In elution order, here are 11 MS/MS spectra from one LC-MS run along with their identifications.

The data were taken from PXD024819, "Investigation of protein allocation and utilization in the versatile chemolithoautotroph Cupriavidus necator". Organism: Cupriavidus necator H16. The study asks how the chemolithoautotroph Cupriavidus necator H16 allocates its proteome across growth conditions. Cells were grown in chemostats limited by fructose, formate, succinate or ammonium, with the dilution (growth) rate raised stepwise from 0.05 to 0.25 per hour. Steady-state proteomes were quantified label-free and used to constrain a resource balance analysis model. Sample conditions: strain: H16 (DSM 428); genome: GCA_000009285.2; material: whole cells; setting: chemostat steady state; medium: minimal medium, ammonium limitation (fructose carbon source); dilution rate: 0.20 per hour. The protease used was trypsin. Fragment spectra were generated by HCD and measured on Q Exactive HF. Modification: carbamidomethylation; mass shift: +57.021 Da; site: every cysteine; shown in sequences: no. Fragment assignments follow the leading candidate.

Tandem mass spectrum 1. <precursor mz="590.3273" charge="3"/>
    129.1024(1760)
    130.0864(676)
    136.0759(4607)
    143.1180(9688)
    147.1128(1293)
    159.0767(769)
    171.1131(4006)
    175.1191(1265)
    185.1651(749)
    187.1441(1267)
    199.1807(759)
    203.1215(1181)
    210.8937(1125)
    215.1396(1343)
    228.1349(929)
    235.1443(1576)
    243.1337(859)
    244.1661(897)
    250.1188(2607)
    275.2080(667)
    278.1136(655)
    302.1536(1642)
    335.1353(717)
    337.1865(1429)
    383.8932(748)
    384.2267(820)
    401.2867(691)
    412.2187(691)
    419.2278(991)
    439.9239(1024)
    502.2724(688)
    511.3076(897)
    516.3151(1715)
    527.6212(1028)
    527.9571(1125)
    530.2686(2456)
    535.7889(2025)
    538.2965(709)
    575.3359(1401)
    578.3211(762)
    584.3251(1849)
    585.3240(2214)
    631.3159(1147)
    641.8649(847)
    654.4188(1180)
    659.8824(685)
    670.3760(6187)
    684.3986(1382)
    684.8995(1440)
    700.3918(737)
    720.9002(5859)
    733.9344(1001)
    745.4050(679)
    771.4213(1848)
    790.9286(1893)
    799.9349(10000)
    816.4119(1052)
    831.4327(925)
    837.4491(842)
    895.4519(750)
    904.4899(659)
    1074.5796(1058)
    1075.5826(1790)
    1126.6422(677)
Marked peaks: 175.1191 y1, 530.2686 y5, 535.7889 y10(2+), 585.3240 y11(2+), 641.8649 y12(2+), 670.3760 y13(2+), 720.9002 y14(2+), 771.4213 y15(2+), 799.9349 y16(2+), 171.1131 b2, 228.1349 b3, 790.9286 y16-18(2+), 412.2187 b5-18, 143.1180 a2, 584.3251 precursor-18(3+), 159.0767 int. GT
Top candidate: GLGTTGLVGVIRN(+0.98)GNSPR
Posterior probability: 0.95
Modifications: deamidation on N13; Explained intensity: 49%; Source protein: Amidohydrolase (hipO, Q0K6J8); Taxon: Cupriavidus necator; Observed mass: 1767.960 Da; Order not fixed by the main ion series: G1-L2, G9-N13, G14-P17

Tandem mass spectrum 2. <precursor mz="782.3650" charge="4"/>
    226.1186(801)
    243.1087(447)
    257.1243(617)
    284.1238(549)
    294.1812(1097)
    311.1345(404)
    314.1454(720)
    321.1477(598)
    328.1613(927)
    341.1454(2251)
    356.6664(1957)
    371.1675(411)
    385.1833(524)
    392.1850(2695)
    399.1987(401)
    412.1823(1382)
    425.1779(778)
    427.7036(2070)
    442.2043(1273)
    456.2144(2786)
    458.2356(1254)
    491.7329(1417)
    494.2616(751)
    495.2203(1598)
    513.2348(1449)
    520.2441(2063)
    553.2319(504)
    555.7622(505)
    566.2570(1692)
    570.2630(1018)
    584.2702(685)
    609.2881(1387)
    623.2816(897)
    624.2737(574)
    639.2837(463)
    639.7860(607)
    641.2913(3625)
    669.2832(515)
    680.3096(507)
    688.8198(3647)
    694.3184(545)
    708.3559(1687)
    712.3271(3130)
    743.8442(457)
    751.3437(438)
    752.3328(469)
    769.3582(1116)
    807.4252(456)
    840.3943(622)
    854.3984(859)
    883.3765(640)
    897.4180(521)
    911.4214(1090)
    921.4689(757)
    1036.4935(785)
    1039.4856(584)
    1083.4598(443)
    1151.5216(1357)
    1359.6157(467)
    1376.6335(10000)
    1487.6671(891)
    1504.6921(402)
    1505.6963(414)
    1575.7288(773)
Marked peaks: 294.1812 y2, 494.2616 y4, 609.2881 y5, 708.3559 y6, 807.4252 y7, 921.4689 y8, 1036.4935 y9, 1151.5216 y10, 1376.6335 y12, 688.8198 y12(2+), 1504.6921 y13, 1575.7288 y14, 284.1238 b3, 341.1454 b4, 412.1823 b5, 513.2348 b6, 584.2702 b7, 641.2913 b8, 712.3271 b9, 854.3984 b11, 911.4214 b12, 1039.4856 b14, 1359.6157 y12-17, 680.3096 y12-17(2+), 1487.6671 y13-17, 743.8442 y13-18(2+), 495.2203 b6-18, 566.2570 b7-18, 623.2816 b8-18, 694.3184 b9-18, 226.1186 int. QP, 243.1087 int. GGQ, 257.1243 int. QQ, 314.1454 int. GQQ, 328.1613 int. QQA, 371.1675 int. GGQQ, 385.1833 int. GQQA, 669.2832 int. PQDDNV, 1505.6963 y13+i
Top candidate: (+26.02)-AGEGATAGAAAGAGAAGGQQAQPQDDNVVDAEFK
Posterior probability: 0.90
Modifications: an acetaldehyde adduct on the N-terminus; Explained intensity: 67%; Source protein: Chaperone protein DnaK (dnaK, Q0K757); Taxon: Cupriavidus necator; Observed mass: 3125.431 Da; Order not fixed by the main ion series: A1-E3, A13-G14, A15-Q20, P23-Q24, A31-E32, F33-K34

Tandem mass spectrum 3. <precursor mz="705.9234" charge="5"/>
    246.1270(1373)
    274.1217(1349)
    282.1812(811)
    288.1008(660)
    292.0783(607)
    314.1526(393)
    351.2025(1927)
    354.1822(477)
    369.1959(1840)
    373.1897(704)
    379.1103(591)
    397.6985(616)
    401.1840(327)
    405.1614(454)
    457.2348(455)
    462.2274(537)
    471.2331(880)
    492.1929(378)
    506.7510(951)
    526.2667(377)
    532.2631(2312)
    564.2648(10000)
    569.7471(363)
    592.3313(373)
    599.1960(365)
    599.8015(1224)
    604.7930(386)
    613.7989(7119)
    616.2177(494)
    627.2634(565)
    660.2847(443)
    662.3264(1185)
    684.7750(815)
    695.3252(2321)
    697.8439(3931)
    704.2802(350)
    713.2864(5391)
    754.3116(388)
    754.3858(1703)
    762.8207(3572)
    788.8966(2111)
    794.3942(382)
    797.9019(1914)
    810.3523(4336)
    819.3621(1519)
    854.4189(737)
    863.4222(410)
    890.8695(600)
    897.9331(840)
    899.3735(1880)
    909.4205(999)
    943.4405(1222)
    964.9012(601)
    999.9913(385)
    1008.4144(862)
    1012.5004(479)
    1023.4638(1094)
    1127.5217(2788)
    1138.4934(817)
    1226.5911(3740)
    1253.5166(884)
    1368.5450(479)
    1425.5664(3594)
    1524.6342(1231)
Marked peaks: 369.1959 y3, 532.2631 y4, 695.3252 y5, 810.3523 y6, 909.4205 y7, 1023.4638 y8, 1138.4934 y9, 569.7471 y9(2+), 1253.5166 y10, 627.2634 y10(2+), 1368.5450 y11, 684.7750 y11(2+), 1425.5664 y12, 713.2864 y12(2+), 1524.6342 y13, 762.8207 y13(2+), 819.3621 y14(2+), 899.3735 y15(2+), 964.9012 y16(2+), 1008.4144 y17(2+), 592.3313 b5, 354.1822 b6(2+), 794.3942 b7, 397.6985 b7(2+), 471.2331 b8(2+), 1012.5004 b9, 506.7510 b9(2+), 1127.5217 b10, 564.2648 b10(2+), 1226.5911 b11, 613.7989 b11(2+), 662.3264 b12(2+), 697.8439 b13(2+), 754.3858 b14(2+), 797.9019 b15(2+), 863.4222 b16(2+), 943.4405 b17(2+), 704.2802 y12-18(2+), 754.3116 y13-17(2+), 890.8695 y15-17(2+), 462.2274 b8-18(2+), 604.7930 b11-18(2+), 788.8966 b15-18(2+), 854.4189 b16-18(2+), 246.1270 int. CL-28, 274.1217 int. CL, 282.1812 int. PAL, 292.0783 int. MC, 373.1897 int. CLV, 379.1103 int. SMC, 405.1614 int. MCL, 492.1929 int. LSMC, 660.2847 int. PALSMC
Top candidate: HRAQVDSFADVPALSMCLVGDDDNVDYYHGR isolated at M+3
Posterior probability: 0.99
Modifications: only the fixed ones; Explained intensity: 92%; Source protein: NAD-reducing hydrogenase HoxS subunit beta (hoxH, P22320); Taxon: Cupriavidus necator; Observed mass: 3524.581 Da (M+3 peak); Order not fixed by the main ion series: H1-V5, H29-R31

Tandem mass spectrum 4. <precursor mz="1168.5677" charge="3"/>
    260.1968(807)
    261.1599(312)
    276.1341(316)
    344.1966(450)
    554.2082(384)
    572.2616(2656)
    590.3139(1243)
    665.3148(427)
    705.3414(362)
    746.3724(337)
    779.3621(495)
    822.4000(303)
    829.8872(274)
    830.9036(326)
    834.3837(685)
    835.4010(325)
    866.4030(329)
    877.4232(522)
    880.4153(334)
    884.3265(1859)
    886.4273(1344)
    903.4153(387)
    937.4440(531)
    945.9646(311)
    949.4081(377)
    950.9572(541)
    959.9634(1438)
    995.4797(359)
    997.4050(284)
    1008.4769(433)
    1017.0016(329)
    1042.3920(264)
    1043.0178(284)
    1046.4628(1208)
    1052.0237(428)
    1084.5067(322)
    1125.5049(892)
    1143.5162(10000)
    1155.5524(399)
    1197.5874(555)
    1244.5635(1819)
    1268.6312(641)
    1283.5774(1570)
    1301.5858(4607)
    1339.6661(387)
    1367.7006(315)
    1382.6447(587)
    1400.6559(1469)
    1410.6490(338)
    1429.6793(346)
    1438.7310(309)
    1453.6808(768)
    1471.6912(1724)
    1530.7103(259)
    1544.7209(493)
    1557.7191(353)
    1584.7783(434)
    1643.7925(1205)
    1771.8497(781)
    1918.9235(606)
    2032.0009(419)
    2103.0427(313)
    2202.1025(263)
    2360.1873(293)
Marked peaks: 260.1968 y2, 590.3139 y6, 705.3414 y7, 834.3837 y8, 949.4081 y9, 1046.4628 y10, 1143.5162 y11, 572.2616 y11(2+), 1244.5635 y12, 1301.5858 y13, 1400.6559 y14, 1471.6912 y15, 1584.7783 y16, 665.3148 b6, 1544.7209 b15, 1643.7925 b16, 822.4000 b16(2+), 1771.8497 b17, 886.4273 b17(2+), 1918.9235 b18, 959.9634 b18(2+), 2032.0009 b19, 2103.0427 b20, 1052.0237 b20(2+), 2202.1025 b21, 2360.1873 b23, 1125.5049 y11-18, 1283.5774 y13-18, 1382.6447 y14-18, 1453.6808 y15-18, 344.1966 b3-18, 746.3724 b7-18, 877.4232 b17-18(2+), 950.9572 b18-18(2+), 1043.0178 b20-18(2+), 1268.6312 b25-18(2+), 261.1599 int. FI, 276.1341 int. QF, 554.2082 int. PPDED
Top candidate: LTFSTDVAASVEHADVQFIAVGTPPDEDGSADLK isolated at M+1
Posterior probability: 0.99
Modifications: none; Explained intensity: 81%; Source protein: UDP-glucose 6-dehydrogenase (ugd, Q0KDH2); Taxon: Cupriavidus necator; Observed mass: 3502.681 Da (M+1 peak); Order not fixed by the main ion series: L1-D6, V7-D15, G29-D32, L33-K34

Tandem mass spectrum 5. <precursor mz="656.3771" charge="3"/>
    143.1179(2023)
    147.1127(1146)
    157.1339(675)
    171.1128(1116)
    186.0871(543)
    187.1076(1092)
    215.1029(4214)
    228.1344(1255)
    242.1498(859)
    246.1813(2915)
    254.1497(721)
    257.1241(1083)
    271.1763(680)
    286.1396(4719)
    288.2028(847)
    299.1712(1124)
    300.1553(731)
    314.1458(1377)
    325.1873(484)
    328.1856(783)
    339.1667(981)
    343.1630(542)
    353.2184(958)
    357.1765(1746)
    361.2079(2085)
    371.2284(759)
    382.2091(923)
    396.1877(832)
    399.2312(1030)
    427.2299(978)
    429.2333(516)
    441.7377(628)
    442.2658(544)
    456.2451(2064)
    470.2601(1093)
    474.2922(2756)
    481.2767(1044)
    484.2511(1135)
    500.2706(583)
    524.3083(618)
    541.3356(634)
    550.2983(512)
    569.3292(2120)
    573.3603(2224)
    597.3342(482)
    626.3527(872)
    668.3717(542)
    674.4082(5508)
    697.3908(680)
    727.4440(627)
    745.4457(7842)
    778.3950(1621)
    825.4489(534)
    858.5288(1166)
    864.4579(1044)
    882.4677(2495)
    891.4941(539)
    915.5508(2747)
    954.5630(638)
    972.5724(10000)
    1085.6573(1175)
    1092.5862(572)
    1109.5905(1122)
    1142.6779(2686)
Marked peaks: 147.1127 y1, 246.1813 y2, 361.2079 y3, 474.2922 y4, 573.3603 y5, 674.4082 y6, 745.4457 y7, 858.5288 y8, 915.5508 y9, 972.5724 y10, 1085.6573 y11, 1142.6779 y12, 215.1029 b2, 286.1396 b3, 456.2451 b5, 569.3292 b6, 626.3527 b7, 697.3908 b8, 825.4489 b9, 882.4677 b10, 1109.5905 b13, 954.5630 y10-18, 864.4579 b10-18, 187.1076 a2, 541.3356 a6, 143.1179 int. LG-28, 171.1128 int. LG, 186.0871 int. QG, 228.1344 int. GIG, 242.1498 int. ALG, 257.1241 int. GAQ, 299.1712 int. QGL, 300.1553 int. N(+0.98)AL, 314.1458 int. GAQG, 328.1856 int. VLD, 357.1765 int. N(+0.98)ALG, 429.2333 int. TVLD
Top candidate: VN(+0.98)ALGIGAQGLGGLATVLDVK
Posterior probability: 0.95
Modifications: deamidation on N2; Explained intensity: 79%; Source protein: Fumarate hydratase class I (fumA, Q0K8Q6); Taxon: Cupriavidus necator; Observed mass: 1966.109 Da; Order not fixed by the main ion series: V1-N2, L4-G5

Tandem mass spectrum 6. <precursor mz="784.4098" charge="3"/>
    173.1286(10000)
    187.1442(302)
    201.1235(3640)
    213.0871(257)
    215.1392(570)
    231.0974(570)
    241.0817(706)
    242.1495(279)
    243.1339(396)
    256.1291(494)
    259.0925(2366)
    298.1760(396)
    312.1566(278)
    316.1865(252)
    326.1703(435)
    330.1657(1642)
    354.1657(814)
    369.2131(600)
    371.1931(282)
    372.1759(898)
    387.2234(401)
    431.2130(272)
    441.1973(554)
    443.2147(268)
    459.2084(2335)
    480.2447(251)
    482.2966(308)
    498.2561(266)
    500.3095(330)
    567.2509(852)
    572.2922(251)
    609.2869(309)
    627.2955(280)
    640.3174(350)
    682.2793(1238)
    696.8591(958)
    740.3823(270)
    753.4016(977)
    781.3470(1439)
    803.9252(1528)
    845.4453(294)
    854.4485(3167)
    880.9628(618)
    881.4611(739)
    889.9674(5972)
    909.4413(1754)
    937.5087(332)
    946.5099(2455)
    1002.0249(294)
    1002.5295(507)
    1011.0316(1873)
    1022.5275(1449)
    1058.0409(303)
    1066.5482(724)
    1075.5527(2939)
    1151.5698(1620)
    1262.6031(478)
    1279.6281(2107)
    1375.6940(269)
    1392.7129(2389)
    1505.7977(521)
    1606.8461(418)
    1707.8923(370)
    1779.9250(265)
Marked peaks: 567.2509 y4, 682.2793 y5, 781.3470 y6, 909.4413 y7, 1022.5275 y8, 1151.5698 y9, 1279.6281 y10, 640.3174 y10(2+), 1392.7129 y11, 696.8591 y11(2+), 1505.7977 y12, 753.4016 y12(2+), 1606.8461 y13, 803.9252 y13(2+), 1707.8923 y14, 854.4485 y14(2+), 889.9674 y15(2+), 946.5099 y16(2+), 1011.0316 y17(2+), 1075.5527 y18(2+), 201.1235 b2, 330.1657 b3, 459.2084 b4, 572.2922 b5, 1262.6031 y10-17, 1375.6940 y11-17, 845.4453 y14-18(2+), 880.9628 y15-18(2+), 881.4611 y15-17(2+), 937.5087 y16-18(2+), 1002.0249 y17-18(2+), 1066.5482 y18-18(2+), 312.1566 b3-18, 441.1973 b4-18, 173.1286 a2, 431.2130 a4, 187.1442 int. TI-28, 215.1392 int. TI, 231.0974 int. EE-28, 241.0817 int. EE-18, 242.1495 int. LQ, 243.1339 int. IE, 259.0925 int. EE, 298.1760 int. TTI-18, 316.1865 int. TTI, 354.1657 int. IEE-18, 371.1931 int. LQE, 372.1759 int. IEE, 387.2234 int. IATT, 443.2147 int. EEIA, 1002.5295 y17-18(2+)+i
Top candidate: SIEEIATTILQEIKVDRDNY isolated at M+1
Posterior probability: 0.99
Modifications: none; Explained intensity: 94%; Source protein: Putative phosphoenolpyruvate synthase regulatory protein (H16_A2039, Q0KA32); Taxon: Cupriavidus necator; Observed mass: 2350.208 Da (M+1 peak); Order not fixed by the main ion series: S1-I2, R17-Y20

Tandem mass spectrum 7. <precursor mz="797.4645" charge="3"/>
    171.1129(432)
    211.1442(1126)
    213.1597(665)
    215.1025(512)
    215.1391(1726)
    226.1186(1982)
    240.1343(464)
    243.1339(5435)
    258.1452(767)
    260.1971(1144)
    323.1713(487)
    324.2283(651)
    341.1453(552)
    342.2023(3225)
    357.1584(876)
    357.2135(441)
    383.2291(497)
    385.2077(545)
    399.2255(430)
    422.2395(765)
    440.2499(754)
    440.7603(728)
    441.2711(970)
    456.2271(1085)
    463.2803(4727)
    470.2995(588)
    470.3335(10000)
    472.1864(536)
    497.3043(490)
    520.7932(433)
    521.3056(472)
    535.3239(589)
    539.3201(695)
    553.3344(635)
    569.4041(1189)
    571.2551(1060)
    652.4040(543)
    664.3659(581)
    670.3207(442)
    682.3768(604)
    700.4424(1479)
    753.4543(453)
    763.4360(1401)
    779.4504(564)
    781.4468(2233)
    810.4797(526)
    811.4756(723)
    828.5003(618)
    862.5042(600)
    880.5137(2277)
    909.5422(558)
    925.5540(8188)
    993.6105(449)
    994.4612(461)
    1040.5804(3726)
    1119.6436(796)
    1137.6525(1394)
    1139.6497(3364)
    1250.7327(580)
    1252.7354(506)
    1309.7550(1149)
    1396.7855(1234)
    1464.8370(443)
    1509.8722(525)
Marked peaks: 260.1971 y2, 470.3335 y4, 569.4041 y5, 700.4424 y6, 828.5003 y7, 925.5540 y8, 463.2803 y8(2+), 1040.5804 y9, 520.7932 y9(2+), 1139.6497 y10, 1252.7354 y11, 1309.7550 y12, 1396.7855 y13, 1509.8722 y14, 243.1339 b2, 342.2023 b3, 441.2711 b4, 682.3768 b7, 781.4468 b8, 880.5137 b9, 1137.6525 b12, 1250.7327 b13, 1464.8370 b15, 811.4756 y7-17, 664.3659 b7-18, 763.4360 b8-18, 862.5042 b9-18, 1119.6436 b12-18, 215.1391 a2, 753.4543 a8, 171.1129 int. GI, 211.1442 int. PL, 213.1597 int. VL, 215.1025 int. VD, 226.1186 int. PQ, 240.1343 int. LSG-18, 258.1452 int. LSG, 324.2283 int. PLI, 341.1453 int. DPQ, 357.1584 int. PQM, 357.2135 int. VLSG, 383.2291 int. PSVV, 385.2077 int. EVVG, 456.2271 int. PQMV, 472.1864 int. DPQM
Top candidate: IEVVGPSVVLSGIVDPQMVPLIK isolated at M+1
Posterior probability: 0.99
Modifications: none; Explained intensity: 87%; Observed mass: 2389.372 Da (M+1 peak); Order not fixed by the main ion series: I1-E2, G5-S7, P20-L21, I22-K23

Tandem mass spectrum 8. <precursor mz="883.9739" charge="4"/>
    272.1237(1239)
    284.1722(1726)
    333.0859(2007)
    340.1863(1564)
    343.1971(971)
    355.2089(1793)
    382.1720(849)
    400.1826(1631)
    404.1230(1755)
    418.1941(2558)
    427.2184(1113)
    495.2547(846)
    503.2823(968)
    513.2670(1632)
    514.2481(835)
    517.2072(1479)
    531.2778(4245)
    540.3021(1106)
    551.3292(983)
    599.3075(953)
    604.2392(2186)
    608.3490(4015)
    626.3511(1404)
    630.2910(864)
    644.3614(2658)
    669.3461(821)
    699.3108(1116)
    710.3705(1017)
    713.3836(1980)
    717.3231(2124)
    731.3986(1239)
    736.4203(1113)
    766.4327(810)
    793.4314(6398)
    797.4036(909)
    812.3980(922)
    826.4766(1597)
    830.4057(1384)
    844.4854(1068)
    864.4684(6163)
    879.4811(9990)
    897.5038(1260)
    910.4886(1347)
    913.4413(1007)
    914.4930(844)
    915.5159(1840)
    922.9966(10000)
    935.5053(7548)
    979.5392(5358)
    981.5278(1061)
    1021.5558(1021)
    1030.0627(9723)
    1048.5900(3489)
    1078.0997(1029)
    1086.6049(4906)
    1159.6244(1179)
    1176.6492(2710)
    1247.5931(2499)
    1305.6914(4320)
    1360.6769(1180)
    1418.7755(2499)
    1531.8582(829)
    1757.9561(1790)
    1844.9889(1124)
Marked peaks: 284.1722 y2, 355.2089 y3, 551.3292 y5, 608.3490 y6, 793.4314 y8, 864.4684 y9, 935.5053 y10, 1048.5900 y11, 1176.6492 y12, 1305.6914 y13, 1418.7755 y14, 1531.8582 y15, 766.4327 y15(2+), 1757.9561 y17, 879.4811 y17(2+), 1844.9889 y18, 922.9966 y18(2+), 979.5392 y19(2+), 1030.0627 y20(2+), 1086.6049 y21(2+), 418.1941 b4, 531.2778 b5, 644.3614 b6, 731.3986 b7, 844.4854 b8, 915.5159 b9, 1247.5931 b12, 1360.6769 b13, 1159.6244 y12-17, 1021.5558 y20-17(2+), 1078.0997 y21-17(2+), 272.1237 b3-18, 400.1826 b4-18, 513.2670 b5-18, 514.2481 b5-17, 626.3511 b6-18, 713.3836 b7-18, 897.5038 b9-18, 503.2823 a5, 333.0859 int. GCD, 340.1863 int. PEL, 343.1971 int. TQI, 404.1230 int. AGCD, 427.2184 int. ISPE, 710.3705 int. PELLEQ
Top candidate: STTQILSLAGCDLLTISPELLEQLAAGQGPVAHK isolated at M+1
Posterior probability: 0.99
Modifications: only the fixed ones; Explained intensity: 85%; Source protein: Transaldolase (tal, Q0K979); Taxon: Cupriavidus necator; Observed mass: 3531.866 Da (M+1 peak); Order not fixed by the main ion series: S1-Q4, G10-D12, P18-E19, G27-Q28, P30-V31, H33-K34

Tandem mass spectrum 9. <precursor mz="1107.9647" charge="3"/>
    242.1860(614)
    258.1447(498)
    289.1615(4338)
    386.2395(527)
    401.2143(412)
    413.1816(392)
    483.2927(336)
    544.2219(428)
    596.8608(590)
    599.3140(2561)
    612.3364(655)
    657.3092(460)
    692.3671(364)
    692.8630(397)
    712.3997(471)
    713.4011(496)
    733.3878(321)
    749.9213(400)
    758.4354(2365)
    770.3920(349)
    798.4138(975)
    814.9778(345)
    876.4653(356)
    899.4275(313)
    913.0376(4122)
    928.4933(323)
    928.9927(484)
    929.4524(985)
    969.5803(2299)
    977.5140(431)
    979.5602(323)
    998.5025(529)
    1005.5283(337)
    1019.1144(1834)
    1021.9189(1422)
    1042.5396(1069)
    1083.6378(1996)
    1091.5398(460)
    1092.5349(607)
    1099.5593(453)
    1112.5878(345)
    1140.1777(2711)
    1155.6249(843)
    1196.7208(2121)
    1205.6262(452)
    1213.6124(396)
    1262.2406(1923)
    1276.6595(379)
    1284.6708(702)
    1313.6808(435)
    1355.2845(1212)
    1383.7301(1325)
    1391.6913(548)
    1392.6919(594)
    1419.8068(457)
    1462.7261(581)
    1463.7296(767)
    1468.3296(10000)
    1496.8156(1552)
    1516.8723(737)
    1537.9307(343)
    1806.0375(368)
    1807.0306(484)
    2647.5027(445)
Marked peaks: 289.1615 y3, 713.4011 y7, 596.8608 y11(2+), 758.4354 y14(2+), 814.9778 y15(2+), 913.0376 y17(2+), 969.5803 y18(2+), 1019.1144 y19(2+), 1083.6378 y20(2+), 1140.1777 y21(2+), 1196.7208 y22(2+), 1262.2406 y23(2+), 1355.2845 y24(2+), 1419.8068 y25(2+), 1468.3296 y26(2+), 1021.9189 y27(3+), 258.1447 b3, 386.2395 b4, 483.2927 b5, 612.3364 b6, 798.4138 b7, 929.4524 b8, 1042.5396 b9, 1155.6249 b10, 1284.6708 b11, 1383.7301 b12, 692.3671 b12(2+), 1496.8156 b13, 1806.0375 b16, 1516.8723 b27(2+), 749.9213 y14-17(2+), 242.1860 int. IK, 413.1816 int. PEW, 544.2219 int. PEWM, 657.3092 int. PEWMI, 770.3920 int. PEWMIL, 692.8630 b12(2+)+i, 1807.0306 b16+i
Top candidate: SGIKPEWMILEVLPVLPPELRPLVPLDGGR isolated at M+1
Posterior probability: 0.99
Modifications: none; Explained intensity: 79%; Source protein: DNA-directed RNA polymerase subunit beta' (rpoC, Q0K607); Taxon: Cupriavidus necator; Observed mass: 3320.872 Da (M+1 peak); Order not fixed by the main ion series: S1-I3, P14-V15, P17-E19, L20-L23, V24-D27, G28-R30

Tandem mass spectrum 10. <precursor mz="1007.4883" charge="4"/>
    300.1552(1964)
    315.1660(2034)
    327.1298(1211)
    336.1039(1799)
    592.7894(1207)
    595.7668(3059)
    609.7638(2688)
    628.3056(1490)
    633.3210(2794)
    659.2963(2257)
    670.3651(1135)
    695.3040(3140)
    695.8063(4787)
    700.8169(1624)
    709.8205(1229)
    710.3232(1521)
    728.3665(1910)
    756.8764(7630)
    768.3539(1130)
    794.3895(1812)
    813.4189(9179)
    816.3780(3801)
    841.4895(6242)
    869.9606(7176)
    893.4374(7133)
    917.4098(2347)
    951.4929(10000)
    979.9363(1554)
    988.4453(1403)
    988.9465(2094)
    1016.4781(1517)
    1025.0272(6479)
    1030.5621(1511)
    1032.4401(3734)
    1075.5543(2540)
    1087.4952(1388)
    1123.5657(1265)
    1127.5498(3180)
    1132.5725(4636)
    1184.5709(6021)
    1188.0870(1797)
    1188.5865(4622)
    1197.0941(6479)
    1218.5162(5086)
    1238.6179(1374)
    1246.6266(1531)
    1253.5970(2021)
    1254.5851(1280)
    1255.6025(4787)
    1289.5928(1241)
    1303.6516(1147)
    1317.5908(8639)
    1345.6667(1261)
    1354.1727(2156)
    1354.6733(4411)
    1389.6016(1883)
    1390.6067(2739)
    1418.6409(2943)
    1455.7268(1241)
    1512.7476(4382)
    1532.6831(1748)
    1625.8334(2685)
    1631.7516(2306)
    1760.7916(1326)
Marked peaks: 633.3210 y5, 893.4374 y7, 1127.5498 y9, 1184.5709 y10, 592.7894 y10(2+), 1255.6025 y11, 628.3056 y11(2+), 1354.6733 y12, 1455.7268 y13, 728.3665 y13(2+), 1512.7476 y14, 756.8764 y14(2+), 1625.8334 y15, 813.4189 y15(2+), 869.9606 y16(2+), 951.4929 y17(2+), 1025.0272 y18(2+), 1075.5543 y19(2+), 1132.5725 y20(2+), 1197.0941 y21(2+), 1246.6266 y22(2+), 1303.6516 y23(2+), 1354.1727 y24(2+), 300.1552 b3, 917.4098 b8, 1032.4401 b9, 1218.5162 b10, 609.7638 b10(2+), 1317.5908 b11, 659.2963 b11(2+), 1418.6409 b12, 709.8205 b12(2+), 1532.6831 b13, 1631.7516 b14, 816.3780 b14(2+), 1760.7916 b15, 988.4453 b17(2+), 1123.5657 y20-18(2+), 1188.0870 y21-18(2+), 1188.5865 y21-17(2+), 1345.6667 y24-17(2+), 1253.5970 b11-64, 700.8169 b12-18(2+), 979.9363 b17-17(2+), 1289.5928 a11, 315.1660 int. VTN, 710.3232 b12(2+)+i, 988.9465 b17(2+)+i
Top candidate: DALNEAM(+15.99)RDWVTNVENTFYIIGTVAGPHPYPMMVR isolated at M+3
Posterior probability: 0.99
Modifications: oxidation on M7; Explained intensity: 82%; Source protein: Tryptophan synthase beta chain (trpB, Q0K8H5); Taxon: Cupriavidus necator; Observed mass: 4025.924 Da (M+3 peak); Order not fixed by the main ion series: D1-L3, N4-R8, P27-H28, P29-Y30, P31-R35

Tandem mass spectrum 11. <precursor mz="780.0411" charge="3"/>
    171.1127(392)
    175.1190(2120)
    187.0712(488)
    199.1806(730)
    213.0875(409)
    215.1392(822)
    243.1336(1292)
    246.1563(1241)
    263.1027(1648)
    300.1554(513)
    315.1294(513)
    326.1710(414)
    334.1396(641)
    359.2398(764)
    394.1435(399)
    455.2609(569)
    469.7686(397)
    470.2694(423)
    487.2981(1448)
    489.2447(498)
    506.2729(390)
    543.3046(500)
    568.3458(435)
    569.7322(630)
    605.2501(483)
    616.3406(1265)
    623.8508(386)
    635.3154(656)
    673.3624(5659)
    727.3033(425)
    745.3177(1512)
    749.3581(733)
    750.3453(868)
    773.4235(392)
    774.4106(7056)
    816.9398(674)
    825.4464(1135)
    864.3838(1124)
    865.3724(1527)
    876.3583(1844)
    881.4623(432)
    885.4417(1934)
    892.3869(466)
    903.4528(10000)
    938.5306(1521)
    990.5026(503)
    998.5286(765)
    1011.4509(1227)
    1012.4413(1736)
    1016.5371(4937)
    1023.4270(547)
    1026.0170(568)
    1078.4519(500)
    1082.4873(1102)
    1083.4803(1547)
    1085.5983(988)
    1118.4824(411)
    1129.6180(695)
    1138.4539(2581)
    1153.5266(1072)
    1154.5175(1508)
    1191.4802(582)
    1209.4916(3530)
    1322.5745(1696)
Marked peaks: 175.1190 y1, 246.1563 y2, 359.2398 y3, 487.2981 y4, 616.3406 y5, 673.3624 y6, 774.4106 y7, 903.4528 y8, 1016.5371 y9, 1129.6180 y10, 745.3177 b7, 876.3583 b8, 1023.4270 b9, 1138.4539 b10, 1209.4916 b11, 1322.5745 b12, 470.2694 y4-17, 885.4417 y8-18, 998.5286 y9-18, 727.3033 b7-18, 1191.4802 b11-18, 187.0712 int. N(+0.98)A, 215.1392 int. IE-28, 243.1336 int. IE, 263.1027 int. FD, 300.1554 int. N(+0.98)AL, 315.1294 int. DQA, 334.1396 int. FDA, 394.1435 int. MFD
Top candidate: MN(+0.98)ALDQAMFDALIETGEQLAR
Posterior probability: 0.90
Modifications: deamidation on N2; Explained intensity: 68%; Source protein: Enoyl-CoA hydratase (H16_A3594, Q0K5R9); Taxon: Cupriavidus necator; Observed mass: 2337.101 Da; Order not fixed by the main ion series: M1-A7